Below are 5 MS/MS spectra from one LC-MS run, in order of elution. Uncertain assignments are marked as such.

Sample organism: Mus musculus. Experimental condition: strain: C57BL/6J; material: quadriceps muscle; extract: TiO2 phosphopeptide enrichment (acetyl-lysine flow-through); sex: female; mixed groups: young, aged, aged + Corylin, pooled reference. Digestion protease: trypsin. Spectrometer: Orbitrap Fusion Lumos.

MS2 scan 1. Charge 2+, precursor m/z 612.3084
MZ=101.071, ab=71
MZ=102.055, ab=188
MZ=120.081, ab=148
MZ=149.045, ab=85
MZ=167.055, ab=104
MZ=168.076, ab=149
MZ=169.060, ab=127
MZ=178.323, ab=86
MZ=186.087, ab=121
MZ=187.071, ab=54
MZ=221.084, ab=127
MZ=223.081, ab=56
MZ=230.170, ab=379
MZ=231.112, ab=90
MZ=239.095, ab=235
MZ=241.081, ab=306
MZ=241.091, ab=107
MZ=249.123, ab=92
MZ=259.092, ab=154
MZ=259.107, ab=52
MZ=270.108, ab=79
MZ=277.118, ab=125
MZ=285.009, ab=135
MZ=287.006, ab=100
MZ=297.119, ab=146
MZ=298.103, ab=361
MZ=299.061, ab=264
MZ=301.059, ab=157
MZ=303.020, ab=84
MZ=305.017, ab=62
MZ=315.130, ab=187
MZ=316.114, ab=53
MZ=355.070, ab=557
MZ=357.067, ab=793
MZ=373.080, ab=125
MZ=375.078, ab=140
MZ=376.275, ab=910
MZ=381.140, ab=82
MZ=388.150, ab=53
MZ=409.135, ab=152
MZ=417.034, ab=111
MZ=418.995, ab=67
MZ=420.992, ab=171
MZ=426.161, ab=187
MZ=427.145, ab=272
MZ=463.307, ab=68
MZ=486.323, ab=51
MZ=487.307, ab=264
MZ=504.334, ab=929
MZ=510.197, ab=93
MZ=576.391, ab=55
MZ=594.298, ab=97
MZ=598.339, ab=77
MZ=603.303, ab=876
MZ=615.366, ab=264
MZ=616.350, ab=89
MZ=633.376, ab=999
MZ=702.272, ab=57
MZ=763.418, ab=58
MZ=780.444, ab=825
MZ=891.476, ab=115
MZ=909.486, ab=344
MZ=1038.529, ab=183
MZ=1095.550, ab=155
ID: QGEEFEQK(tmt)
Reliability: secure, 99%
Elemental formula: C50[13C]4H83N12[15N]O19
Error: -0.8 ppm
Matched intensity: 68%
Organism: Mus musculus
Precursor neutral mass: 1222.602 Da
Residues the ladder does not order: none
Fragment assignments:
MZ=101.071, ab=71, assignment=a1
MZ=102.055, ab=188, assignment=imm. E
MZ=120.081, ab=148, assignment=imm. F
MZ=149.045, ab=85, assignment=none
MZ=167.055, ab=104, assignment=none
MZ=168.076, ab=149, assignment=b2-18
MZ=169.060, ab=127, assignment=b2-17
MZ=178.323, ab=86, assignment=none
MZ=186.087, ab=121, assignment=b2
MZ=187.071, ab=54, assignment=internal GE
MZ=221.084, ab=127, assignment=none
MZ=223.081, ab=56, assignment=none
MZ=230.170, ab=379, assignment=tag ion
MZ=231.112, ab=90, assignment=none
MZ=239.095, ab=235, assignment=none
MZ=241.081, ab=306, assignment=internal EE-18
MZ=241.091, ab=107, assignment=none
MZ=249.123, ab=92, assignment=internal EF-28
MZ=259.092, ab=154, assignment=internal EE
MZ=259.107, ab=52, assignment=internal EF-18
MZ=270.108, ab=79, assignment=none
MZ=277.118, ab=125, assignment=internal EF
MZ=285.009, ab=135, assignment=none
MZ=287.006, ab=100, assignment=none
MZ=297.119, ab=146, assignment=b3-18
MZ=298.103, ab=361, assignment=b3-17
MZ=299.061, ab=264, assignment=none
MZ=301.059, ab=157, assignment=none
MZ=303.020, ab=84, assignment=none
MZ=305.017, ab=62, assignment=none
MZ=315.130, ab=187, assignment=b3
MZ=316.114, ab=53, assignment=internal GEE
MZ=355.070, ab=557, assignment=none
MZ=357.067, ab=793, assignment=none
MZ=373.080, ab=125, assignment=none
MZ=375.078, ab=140, assignment=none
MZ=376.275, ab=910, assignment=y1
MZ=381.140, ab=82, assignment=none
MZ=388.150, ab=53, assignment=none
MZ=409.135, ab=152, assignment=none
MZ=417.034, ab=111, assignment=none
MZ=418.995, ab=67, assignment=none
MZ=420.992, ab=171, assignment=none
MZ=426.161, ab=187, assignment=b4-18
MZ=427.145, ab=272, assignment=b4-17
MZ=463.307, ab=68, assignment=none
MZ=486.323, ab=51, assignment=y2-18
MZ=487.307, ab=264, assignment=y2-17
MZ=504.334, ab=929, assignment=y2
MZ=510.197, ab=93, assignment=none
MZ=576.391, ab=55, assignment=none
MZ=594.298, ab=97, assignment=none
MZ=598.339, ab=77, assignment=none
MZ=603.303, ab=876, assignment=precursor-18^2
MZ=615.366, ab=264, assignment=y3-18
MZ=616.350, ab=89, assignment=y3-17
MZ=633.376, ab=999, assignment=y3
MZ=702.272, ab=57, assignment=b6-18
MZ=763.418, ab=58, assignment=y4-17
MZ=780.444, ab=825, assignment=y4
MZ=891.476, ab=115, assignment=y5-18
MZ=909.486, ab=344, assignment=y5
MZ=1038.529, ab=183, assignment=y6
MZ=1095.550, ab=155, assignment=y7

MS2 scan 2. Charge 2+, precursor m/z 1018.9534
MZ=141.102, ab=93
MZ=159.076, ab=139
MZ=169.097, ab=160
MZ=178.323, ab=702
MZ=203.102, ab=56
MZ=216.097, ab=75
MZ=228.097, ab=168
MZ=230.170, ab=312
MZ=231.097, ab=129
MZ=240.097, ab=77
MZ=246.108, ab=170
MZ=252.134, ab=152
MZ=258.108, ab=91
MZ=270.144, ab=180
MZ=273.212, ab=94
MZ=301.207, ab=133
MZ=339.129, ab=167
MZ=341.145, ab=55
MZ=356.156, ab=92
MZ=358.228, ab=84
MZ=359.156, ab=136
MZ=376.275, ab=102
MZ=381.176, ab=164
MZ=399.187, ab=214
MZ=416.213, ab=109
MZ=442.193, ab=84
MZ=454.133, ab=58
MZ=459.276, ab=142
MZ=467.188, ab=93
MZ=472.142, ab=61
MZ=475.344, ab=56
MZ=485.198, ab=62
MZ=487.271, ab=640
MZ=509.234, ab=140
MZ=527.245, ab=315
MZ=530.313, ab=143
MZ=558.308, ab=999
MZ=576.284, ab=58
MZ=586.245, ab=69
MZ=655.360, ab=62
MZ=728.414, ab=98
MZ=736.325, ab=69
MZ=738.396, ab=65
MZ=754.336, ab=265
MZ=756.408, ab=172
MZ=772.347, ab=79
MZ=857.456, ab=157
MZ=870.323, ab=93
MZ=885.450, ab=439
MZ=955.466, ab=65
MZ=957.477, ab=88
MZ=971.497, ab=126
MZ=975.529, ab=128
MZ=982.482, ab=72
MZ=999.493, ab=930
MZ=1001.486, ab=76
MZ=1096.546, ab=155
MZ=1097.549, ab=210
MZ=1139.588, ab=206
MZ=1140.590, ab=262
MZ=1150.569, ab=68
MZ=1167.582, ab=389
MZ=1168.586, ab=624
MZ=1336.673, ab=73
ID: (tmt)-AGEAPTENPAPATEQSS(ph)A
Reliability: probable, 85%
Runners-up: (tmt)-AGEAPTENPAPATEQS(ph)SA - outside chance, 10%
Elemental formula: C78[13C]4H131N21[15N]O36P
Error: -0.8 ppm
Matched intensity: 70%
Organism: Mus musculus
Precursor neutral mass: 2035.892 Da
Residues the ladder does not order: P11-E14, Q15-A18
Fragment assignments (best match):
MZ=141.102, ab=93, assignment=internal AP-28
MZ=159.076, ab=139, assignment=y2-98
MZ=169.097, ab=160, assignment=internal AP
MZ=178.323, ab=702, assignment=none
MZ=203.102, ab=56, assignment=internal TE-28
MZ=216.097, ab=75, assignment=internal QS
MZ=228.097, ab=168, assignment=none
MZ=230.170, ab=312, assignment=tag ion
MZ=231.097, ab=129, assignment=internal TE
MZ=240.097, ab=77, assignment=internal EQ-18
MZ=246.108, ab=170, assignment=y3-98
MZ=252.134, ab=152, assignment=internal APT-18
MZ=258.108, ab=91, assignment=internal EQ
MZ=270.144, ab=180, assignment=internal APT
MZ=273.212, ab=94, assignment=a1
MZ=301.207, ab=133, assignment=b1
MZ=339.129, ab=167, assignment=none
MZ=341.145, ab=55, assignment=internal ENP
MZ=356.156, ab=92, assignment=none
MZ=358.228, ab=84, assignment=b2
MZ=359.156, ab=136, assignment=internal TEQ
MZ=376.275, ab=102, assignment=none
MZ=381.176, ab=164, assignment=none
MZ=399.187, ab=214, assignment=internal EAPT
MZ=416.213, ab=109, assignment=none
MZ=442.193, ab=84, assignment=internal PTEN
MZ=454.133, ab=58, assignment=y4-18
MZ=459.276, ab=142, assignment=a3
MZ=467.188, ab=93, assignment=none
MZ=472.142, ab=61, assignment=y4
MZ=475.344, ab=56, assignment=none
MZ=485.198, ab=62, assignment=none
MZ=487.271, ab=640, assignment=b3
MZ=509.234, ab=140, assignment=none
MZ=527.245, ab=315, assignment=internal PATEQ
MZ=530.313, ab=143, assignment=a4
MZ=558.308, ab=999, assignment=b4
MZ=576.284, ab=58, assignment=none
MZ=586.245, ab=69, assignment=none
MZ=655.360, ab=62, assignment=b5
MZ=728.414, ab=98, assignment=a6
MZ=736.325, ab=69, assignment=none
MZ=738.396, ab=65, assignment=b6-18
MZ=754.336, ab=265, assignment=none
MZ=756.408, ab=172, assignment=b6
MZ=772.347, ab=79, assignment=y8-98
MZ=857.456, ab=157, assignment=a7
MZ=870.323, ab=93, assignment=y8
MZ=885.450, ab=439, assignment=b7
MZ=955.466, ab=65, assignment=none
MZ=957.477, ab=88, assignment=none
MZ=971.497, ab=126, assignment=a8
MZ=975.529, ab=128, assignment=none
MZ=982.482, ab=72, assignment=none
MZ=999.493, ab=930, assignment=b8
MZ=1001.486, ab=76, assignment=none
MZ=1096.546, ab=155, assignment=b9
MZ=1097.549, ab=210, assignment=b9 iso1
MZ=1139.588, ab=206, assignment=a10
MZ=1140.590, ab=262, assignment=a10 iso1
MZ=1150.569, ab=68, assignment=none
MZ=1167.582, ab=389, assignment=b10
MZ=1168.586, ab=624, assignment=none
MZ=1336.673, ab=73, assignment=none

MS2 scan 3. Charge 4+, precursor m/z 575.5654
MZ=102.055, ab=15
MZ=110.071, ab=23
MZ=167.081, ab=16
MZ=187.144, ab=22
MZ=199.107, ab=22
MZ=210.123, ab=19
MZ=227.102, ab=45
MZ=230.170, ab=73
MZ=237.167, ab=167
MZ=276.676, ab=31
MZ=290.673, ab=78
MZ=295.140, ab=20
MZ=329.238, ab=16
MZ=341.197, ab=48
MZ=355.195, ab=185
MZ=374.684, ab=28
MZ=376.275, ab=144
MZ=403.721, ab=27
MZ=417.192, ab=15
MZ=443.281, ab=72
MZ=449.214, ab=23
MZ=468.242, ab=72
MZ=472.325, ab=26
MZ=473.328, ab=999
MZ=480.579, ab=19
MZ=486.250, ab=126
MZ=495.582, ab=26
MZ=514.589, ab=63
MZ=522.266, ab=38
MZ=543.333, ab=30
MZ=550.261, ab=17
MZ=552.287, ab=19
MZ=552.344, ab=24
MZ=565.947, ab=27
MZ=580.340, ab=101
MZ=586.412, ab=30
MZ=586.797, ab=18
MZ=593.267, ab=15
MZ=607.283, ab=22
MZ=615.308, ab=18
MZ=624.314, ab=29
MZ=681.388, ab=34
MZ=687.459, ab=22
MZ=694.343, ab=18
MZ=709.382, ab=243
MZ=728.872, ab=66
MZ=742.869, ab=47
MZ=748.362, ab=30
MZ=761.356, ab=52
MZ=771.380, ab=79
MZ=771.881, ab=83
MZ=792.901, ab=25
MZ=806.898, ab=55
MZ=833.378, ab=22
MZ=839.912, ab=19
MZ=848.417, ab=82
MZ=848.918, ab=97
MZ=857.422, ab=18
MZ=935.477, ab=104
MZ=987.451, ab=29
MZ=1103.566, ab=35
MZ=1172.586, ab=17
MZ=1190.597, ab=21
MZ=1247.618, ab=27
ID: (tmt)-VNHEPEPASGAS(-h2o)PGATIPK(tmt)
Reliability: favoured, 65%
Runners-up: (tmt)-VNHEPEPAS(-h2o)GASPGATIPK(tmt) - outside chance, 25%
Organism: Mus musculus
Precursor neutral mass: 2298.232 Da
Fragment assignments (best match):
MZ=102.055, ab=15, assignment=imm. E
MZ=110.071, ab=23, assignment=imm. H
MZ=167.081, ab=16, assignment=internal S(-h2o)P
MZ=187.144, ab=22, assignment=none
MZ=199.107, ab=22, assignment=internal EP-28
MZ=210.123, ab=19, assignment=none
MZ=227.102, ab=45, assignment=internal EP
MZ=230.170, ab=73, assignment=tag ion
MZ=237.167, ab=167, assignment=y2^2
MZ=276.676, ab=31, assignment=none
MZ=290.673, ab=78, assignment=b3^2
MZ=295.140, ab=20, assignment=internal GAS(-h2o)P
MZ=329.238, ab=16, assignment=b1
MZ=341.197, ab=48, assignment=none
MZ=355.195, ab=185, assignment=b4^2
MZ=374.684, ab=28, assignment=none
MZ=376.275, ab=144, assignment=y1
MZ=403.721, ab=27, assignment=b5^2
MZ=417.192, ab=15, assignment=none
MZ=443.281, ab=72, assignment=b2
MZ=449.214, ab=23, assignment=none
MZ=468.242, ab=72, assignment=b6^2
MZ=472.325, ab=26, assignment=none
MZ=473.328, ab=999, assignment=y2
MZ=480.579, ab=19, assignment=none
MZ=486.250, ab=126, assignment=none
MZ=495.582, ab=26, assignment=none
MZ=514.589, ab=63, assignment=none
MZ=522.266, ab=38, assignment=none
MZ=543.333, ab=30, assignment=none
MZ=550.261, ab=17, assignment=none
MZ=552.287, ab=19, assignment=b8^2
MZ=552.344, ab=24, assignment=a3
MZ=565.947, ab=27, assignment=none
MZ=580.340, ab=101, assignment=b3
MZ=586.412, ab=30, assignment=y3
MZ=586.797, ab=18, assignment=b9-18^2
MZ=593.267, ab=15, assignment=none
MZ=607.283, ab=22, assignment=none
MZ=615.308, ab=18, assignment=b10-18^2
MZ=624.314, ab=29, assignment=b10^2
MZ=681.388, ab=34, assignment=a4
MZ=687.459, ab=22, assignment=y4
MZ=694.343, ab=18, assignment=b12^2
MZ=709.382, ab=243, assignment=b4
MZ=728.872, ab=66, assignment=none
MZ=742.869, ab=47, assignment=b13^2
MZ=748.362, ab=30, assignment=none
MZ=761.356, ab=52, assignment=none
MZ=771.380, ab=79, assignment=b14^2
MZ=771.881, ab=83, assignment=b14^2 iso1
MZ=792.901, ab=25, assignment=none
MZ=806.898, ab=55, assignment=b15^2
MZ=833.378, ab=22, assignment=none
MZ=839.912, ab=19, assignment=none
MZ=848.417, ab=82, assignment=b16-18^2
MZ=848.918, ab=97, assignment=b16-18^2 iso1
MZ=857.422, ab=18, assignment=b16^2
MZ=935.477, ab=104, assignment=b6
MZ=987.451, ab=29, assignment=none
MZ=1103.566, ab=35, assignment=b8
MZ=1172.586, ab=17, assignment=b9-18
MZ=1190.597, ab=21, assignment=b9
MZ=1247.618, ab=27, assignment=b10

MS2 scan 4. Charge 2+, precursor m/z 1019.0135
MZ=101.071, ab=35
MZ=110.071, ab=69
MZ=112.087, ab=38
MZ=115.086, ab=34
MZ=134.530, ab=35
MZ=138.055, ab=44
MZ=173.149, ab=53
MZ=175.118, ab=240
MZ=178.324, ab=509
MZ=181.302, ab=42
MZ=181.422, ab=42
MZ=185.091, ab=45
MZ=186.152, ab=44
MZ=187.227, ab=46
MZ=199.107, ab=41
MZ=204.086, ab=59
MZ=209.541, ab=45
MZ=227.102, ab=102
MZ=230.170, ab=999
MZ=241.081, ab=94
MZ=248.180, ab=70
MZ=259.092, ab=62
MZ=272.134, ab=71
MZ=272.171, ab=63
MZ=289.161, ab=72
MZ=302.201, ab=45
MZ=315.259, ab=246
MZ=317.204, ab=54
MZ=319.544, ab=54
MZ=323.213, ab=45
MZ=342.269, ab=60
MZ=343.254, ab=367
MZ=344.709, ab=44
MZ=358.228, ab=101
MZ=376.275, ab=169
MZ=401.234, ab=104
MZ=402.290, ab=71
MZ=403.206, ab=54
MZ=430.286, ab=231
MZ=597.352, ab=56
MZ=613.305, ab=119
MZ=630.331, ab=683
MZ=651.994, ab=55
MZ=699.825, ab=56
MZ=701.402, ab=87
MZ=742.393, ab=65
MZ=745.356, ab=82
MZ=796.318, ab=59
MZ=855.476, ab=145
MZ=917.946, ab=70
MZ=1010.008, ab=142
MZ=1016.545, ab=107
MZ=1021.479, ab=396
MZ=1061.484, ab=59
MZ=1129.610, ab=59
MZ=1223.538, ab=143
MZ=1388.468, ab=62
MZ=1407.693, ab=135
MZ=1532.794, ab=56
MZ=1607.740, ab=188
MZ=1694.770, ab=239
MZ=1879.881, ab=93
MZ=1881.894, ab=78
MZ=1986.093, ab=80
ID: (tmt)-ISPSSLSNNYN(deam)NINNR
Reliability: probable, 85%
Runners-up: (tmt)-ISPSSLSN(deam)NYNNINNR - outside chance, 10%
Elemental formula: C82[13C]4H138N25[15N]O31
Error: -0.1 ppm
Matched intensity: 54%
Organism: Mus musculus
Precursor neutral mass: 2036.012 Da
Residues the ladder does not order: P3-S5, S7-N9, N12-I13
Fragment assignments (best match):
MZ=101.071, ab=35, assignment=none
MZ=110.071, ab=69, assignment=none
MZ=112.087, ab=38, assignment=imm. R-17
MZ=115.086, ab=34, assignment=none
MZ=134.530, ab=35, assignment=none
MZ=138.055, ab=44, assignment=none
MZ=173.149, ab=53, assignment=none
MZ=175.118, ab=240, assignment=y1
MZ=178.324, ab=509, assignment=none
MZ=181.302, ab=42, assignment=none
MZ=181.422, ab=42, assignment=none
MZ=185.091, ab=45, assignment=internal SP
MZ=186.152, ab=44, assignment=none
MZ=187.227, ab=46, assignment=none
MZ=199.107, ab=41, assignment=none
MZ=204.086, ab=59, assignment=none
MZ=209.541, ab=45, assignment=none
MZ=227.102, ab=102, assignment=none
MZ=230.170, ab=999, assignment=tag ion
MZ=241.081, ab=94, assignment=none
MZ=248.180, ab=70, assignment=none
MZ=259.092, ab=62, assignment=none
MZ=272.134, ab=71, assignment=y2-17
MZ=272.171, ab=63, assignment=none
MZ=289.161, ab=72, assignment=y2
MZ=302.201, ab=45, assignment=none
MZ=315.259, ab=246, assignment=a1
MZ=317.204, ab=54, assignment=none
MZ=319.544, ab=54, assignment=none
MZ=323.213, ab=45, assignment=none
MZ=342.269, ab=60, assignment=none
MZ=343.254, ab=367, assignment=b1
MZ=344.709, ab=44, assignment=none
MZ=358.228, ab=101, assignment=none
MZ=376.275, ab=169, assignment=none
MZ=401.234, ab=104, assignment=none
MZ=402.290, ab=71, assignment=a2
MZ=403.206, ab=54, assignment=y3
MZ=430.286, ab=231, assignment=b2
MZ=597.352, ab=56, assignment=none
MZ=613.305, ab=119, assignment=y5-17
MZ=630.331, ab=683, assignment=y5
MZ=651.994, ab=55, assignment=none
MZ=699.825, ab=56, assignment=none
MZ=701.402, ab=87, assignment=b5
MZ=742.393, ab=65, assignment=none
MZ=745.356, ab=82, assignment=y6
MZ=796.318, ab=59, assignment=none
MZ=855.476, ab=145, assignment=none
MZ=917.946, ab=70, assignment=none
MZ=1010.008, ab=142, assignment=precursor-18^2
MZ=1016.545, ab=107, assignment=none
MZ=1021.479, ab=396, assignment=none
MZ=1061.484, ab=59, assignment=none
MZ=1129.610, ab=59, assignment=b9
MZ=1223.538, ab=143, assignment=y10
MZ=1388.468, ab=62, assignment=none
MZ=1407.693, ab=135, assignment=b11
MZ=1532.794, ab=56, assignment=none
MZ=1607.740, ab=188, assignment=y14
MZ=1694.770, ab=239, assignment=y15
MZ=1879.881, ab=93, assignment=none
MZ=1881.894, ab=78, assignment=none
MZ=1986.093, ab=80, assignment=none

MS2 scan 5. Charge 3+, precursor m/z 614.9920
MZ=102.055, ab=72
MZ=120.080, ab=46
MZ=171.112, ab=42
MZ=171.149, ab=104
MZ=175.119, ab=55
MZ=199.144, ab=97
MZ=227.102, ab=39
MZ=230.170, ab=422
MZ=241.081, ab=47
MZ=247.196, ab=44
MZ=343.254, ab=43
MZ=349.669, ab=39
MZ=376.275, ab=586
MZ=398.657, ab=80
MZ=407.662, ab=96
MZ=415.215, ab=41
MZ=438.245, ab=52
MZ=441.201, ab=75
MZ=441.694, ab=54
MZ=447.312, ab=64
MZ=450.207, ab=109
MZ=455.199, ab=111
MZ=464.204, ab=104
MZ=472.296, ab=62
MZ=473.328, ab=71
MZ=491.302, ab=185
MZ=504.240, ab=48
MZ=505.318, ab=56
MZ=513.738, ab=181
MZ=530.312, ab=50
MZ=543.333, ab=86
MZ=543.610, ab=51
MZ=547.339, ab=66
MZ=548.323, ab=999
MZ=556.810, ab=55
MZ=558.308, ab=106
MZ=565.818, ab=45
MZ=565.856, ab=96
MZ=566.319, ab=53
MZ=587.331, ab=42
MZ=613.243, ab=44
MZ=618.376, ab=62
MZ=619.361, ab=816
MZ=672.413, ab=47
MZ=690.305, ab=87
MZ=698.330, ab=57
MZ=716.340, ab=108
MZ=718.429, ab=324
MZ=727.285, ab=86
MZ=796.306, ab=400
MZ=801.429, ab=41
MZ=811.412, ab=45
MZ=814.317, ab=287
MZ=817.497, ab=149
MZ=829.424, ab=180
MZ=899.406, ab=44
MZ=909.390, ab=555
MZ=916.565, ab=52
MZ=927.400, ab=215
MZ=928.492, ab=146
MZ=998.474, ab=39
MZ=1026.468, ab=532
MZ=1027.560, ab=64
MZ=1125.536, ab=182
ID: (tmt)-TS(ph)DNSIVVVAGN(deam)K(tmt)
Reliability: probable, 90%
Elemental formula: C70[13C]8H134N17[15N]2O29P
Error: +0.0 ppm
Matched intensity: 73%
Organism: Mus musculus
Precursor neutral mass: 1841.954 Da
Residues the ladder does not order: T1-D3
Fragment assignments:
MZ=102.055, ab=72, assignment=none
MZ=120.080, ab=46, assignment=none
MZ=171.112, ab=42, assignment=internal VA
MZ=171.149, ab=104, assignment=internal VV-28
MZ=175.119, ab=55, assignment=none
MZ=199.144, ab=97, assignment=internal VV
MZ=227.102, ab=39, assignment=none
MZ=230.170, ab=422, assignment=tag ion
MZ=241.081, ab=47, assignment=none
MZ=247.196, ab=44, assignment=none
MZ=343.254, ab=43, assignment=none
MZ=349.669, ab=39, assignment=none
MZ=376.275, ab=586, assignment=y1
MZ=398.657, ab=80, assignment=none
MZ=407.662, ab=96, assignment=none
MZ=415.215, ab=41, assignment=none
MZ=438.245, ab=52, assignment=none
MZ=441.201, ab=75, assignment=none
MZ=441.694, ab=54, assignment=none
MZ=447.312, ab=64, assignment=none
MZ=450.207, ab=109, assignment=none
MZ=455.199, ab=111, assignment=none
MZ=464.204, ab=104, assignment=none
MZ=472.296, ab=62, assignment=none
MZ=473.328, ab=71, assignment=none
MZ=491.302, ab=185, assignment=y2
MZ=504.240, ab=48, assignment=none
MZ=505.318, ab=56, assignment=none
MZ=513.738, ab=181, assignment=none
MZ=530.312, ab=50, assignment=y3-18
MZ=543.333, ab=86, assignment=none
MZ=543.610, ab=51, assignment=none
MZ=547.339, ab=66, assignment=none
MZ=548.323, ab=999, assignment=y3
MZ=556.810, ab=55, assignment=none
MZ=558.308, ab=106, assignment=none
MZ=565.818, ab=45, assignment=none
MZ=565.856, ab=96, assignment=none
MZ=566.319, ab=53, assignment=none
MZ=587.331, ab=42, assignment=none
MZ=613.243, ab=44, assignment=b3
MZ=618.376, ab=62, assignment=none
MZ=619.361, ab=816, assignment=y4
MZ=672.413, ab=47, assignment=none
MZ=690.305, ab=87, assignment=none
MZ=698.330, ab=57, assignment=none
MZ=716.340, ab=108, assignment=b5-98
MZ=718.429, ab=324, assignment=y5
MZ=727.285, ab=86, assignment=b4
MZ=796.306, ab=400, assignment=b5-18
MZ=801.429, ab=41, assignment=none
MZ=811.412, ab=45, assignment=none
MZ=814.317, ab=287, assignment=b5
MZ=817.497, ab=149, assignment=y6
MZ=829.424, ab=180, assignment=b6-98
MZ=899.406, ab=44, assignment=a6
MZ=909.390, ab=555, assignment=b6-18
MZ=916.565, ab=52, assignment=y7
MZ=927.400, ab=215, assignment=b6
MZ=928.492, ab=146, assignment=b7-98
MZ=998.474, ab=39, assignment=a7
MZ=1026.468, ab=532, assignment=b7
MZ=1027.560, ab=64, assignment=b8-98
MZ=1125.536, ab=182, assignment=b8